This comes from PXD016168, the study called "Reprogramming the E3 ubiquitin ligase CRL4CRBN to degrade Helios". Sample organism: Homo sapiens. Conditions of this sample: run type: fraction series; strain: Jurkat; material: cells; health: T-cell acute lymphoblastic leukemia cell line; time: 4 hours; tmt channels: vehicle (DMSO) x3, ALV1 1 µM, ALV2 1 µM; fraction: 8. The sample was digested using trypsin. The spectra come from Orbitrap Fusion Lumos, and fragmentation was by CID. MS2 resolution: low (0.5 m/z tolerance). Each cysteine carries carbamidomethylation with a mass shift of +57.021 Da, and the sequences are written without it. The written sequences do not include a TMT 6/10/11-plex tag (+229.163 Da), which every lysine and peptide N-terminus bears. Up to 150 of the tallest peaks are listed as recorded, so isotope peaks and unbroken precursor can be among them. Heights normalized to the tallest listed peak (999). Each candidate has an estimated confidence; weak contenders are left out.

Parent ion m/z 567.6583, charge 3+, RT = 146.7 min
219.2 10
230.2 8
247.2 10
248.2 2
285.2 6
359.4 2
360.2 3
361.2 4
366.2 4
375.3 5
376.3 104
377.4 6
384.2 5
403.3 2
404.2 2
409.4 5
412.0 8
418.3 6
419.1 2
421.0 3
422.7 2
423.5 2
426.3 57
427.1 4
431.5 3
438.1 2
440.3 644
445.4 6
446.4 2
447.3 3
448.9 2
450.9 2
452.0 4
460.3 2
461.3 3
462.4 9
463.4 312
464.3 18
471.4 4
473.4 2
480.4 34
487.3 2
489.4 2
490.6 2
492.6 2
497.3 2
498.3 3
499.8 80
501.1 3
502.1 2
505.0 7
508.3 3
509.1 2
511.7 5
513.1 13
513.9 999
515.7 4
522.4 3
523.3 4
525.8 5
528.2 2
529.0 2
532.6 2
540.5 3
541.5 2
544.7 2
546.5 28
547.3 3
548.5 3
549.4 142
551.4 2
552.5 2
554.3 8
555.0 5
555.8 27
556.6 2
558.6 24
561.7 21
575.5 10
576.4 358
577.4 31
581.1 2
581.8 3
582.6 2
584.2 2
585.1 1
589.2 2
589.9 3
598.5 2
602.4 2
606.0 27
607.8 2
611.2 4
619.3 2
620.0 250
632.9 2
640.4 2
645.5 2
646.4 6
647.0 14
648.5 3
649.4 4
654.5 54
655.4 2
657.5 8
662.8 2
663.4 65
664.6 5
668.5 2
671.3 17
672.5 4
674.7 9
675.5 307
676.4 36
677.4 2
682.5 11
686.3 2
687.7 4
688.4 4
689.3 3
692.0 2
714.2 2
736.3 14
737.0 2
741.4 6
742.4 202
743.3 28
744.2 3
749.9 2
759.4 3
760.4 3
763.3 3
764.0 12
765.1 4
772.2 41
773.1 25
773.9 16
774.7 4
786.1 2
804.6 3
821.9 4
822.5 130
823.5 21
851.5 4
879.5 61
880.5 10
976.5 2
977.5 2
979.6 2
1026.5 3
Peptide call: MFYAHFVLSK
How sure: 99%
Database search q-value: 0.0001 | From protein: Double-strand-break repair protein rad21 homolog (RAD21, O60216) | Position in protein: 1-10 | Organism: Homo sapiens
Peak identities: b6++ = 513.9, b5++ = 440.3, y3 = 576.4, y2 = 463.4, y4 = 675.5, b8++ = 620.0, b4 = 742.4, y5 = 822.5, y1 = 376.3, b9++ = 663.4, b5 = 879.5, b9-H2O++ = 654.5, y4 13C = 676.4, y3 13C = 577.4, b4 13C = 743.3, y5 13C = 823.5, parent-H2O+++ = 561.7, y2 13C = 464.3, b5 13C = 880.5, y1 13C = 377.4